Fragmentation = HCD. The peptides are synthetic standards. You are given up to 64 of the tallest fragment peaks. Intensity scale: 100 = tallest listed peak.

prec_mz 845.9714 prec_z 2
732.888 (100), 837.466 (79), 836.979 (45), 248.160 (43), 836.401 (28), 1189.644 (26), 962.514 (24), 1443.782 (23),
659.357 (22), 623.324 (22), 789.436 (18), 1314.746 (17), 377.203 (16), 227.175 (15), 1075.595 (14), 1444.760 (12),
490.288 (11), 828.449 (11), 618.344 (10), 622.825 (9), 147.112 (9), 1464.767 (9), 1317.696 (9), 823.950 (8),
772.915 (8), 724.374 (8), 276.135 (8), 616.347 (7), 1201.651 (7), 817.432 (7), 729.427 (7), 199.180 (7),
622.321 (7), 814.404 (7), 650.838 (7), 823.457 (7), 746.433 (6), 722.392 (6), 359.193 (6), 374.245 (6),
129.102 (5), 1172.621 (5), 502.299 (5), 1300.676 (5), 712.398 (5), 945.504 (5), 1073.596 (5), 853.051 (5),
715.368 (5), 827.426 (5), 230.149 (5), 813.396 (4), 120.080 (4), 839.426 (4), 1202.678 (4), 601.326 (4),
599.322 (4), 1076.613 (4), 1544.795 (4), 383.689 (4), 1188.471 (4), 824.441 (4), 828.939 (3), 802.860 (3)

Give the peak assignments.
147.112 y1, 248.160 y2, 377.203 y3, 490.288 y4, 618.344 y5, 746.433 y6, 962.514 y8, 1075.595 y9, 1189.644 y10, 1317.696 y11, 659.357 y11++, 1464.767 y12, 732.888 y12++, 789.436 y13++, 227.175 b2, 374.245 b3, 502.299 b4, 616.347 b5, 729.427 b6, 945.504 b8, 1073.596 b9, 1201.651 b10, 601.326 b10++, 1314.746 b11, 1443.782 b12, 722.392 b12++, 772.915 b13++, 129.102 y1-H2O, 230.149 y2-H2O, 359.193 y3-H2O, 1172.621 y10-NH3, 1300.676 y11-NH3, 650.838 y11-NH3++, 724.374 y12-NH3++, 599.322 b5-NH3, 712.398 b6-NH3, 827.426 b7-NH3, 199.180 a2, 836.979 parent-H2O++, 837.466 parent-NH3++, 276.135 internal FQ, 120.080 imm. F

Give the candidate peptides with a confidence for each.
LLFQNLDTKQIETK, 99%

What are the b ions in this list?
b2, b3, b4, b5, b6, b8, b9, b10, b11, b12 and b13.

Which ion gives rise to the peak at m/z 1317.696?
The signal at m/z 1317.696 corresponds to y11, namely the last 11 residues (QNLDTKQIETK), charge 1+.

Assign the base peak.
At m/z 732.888: y12++, corresponding to the last 12 residues (FQNLDTKQIETK), charge 2+.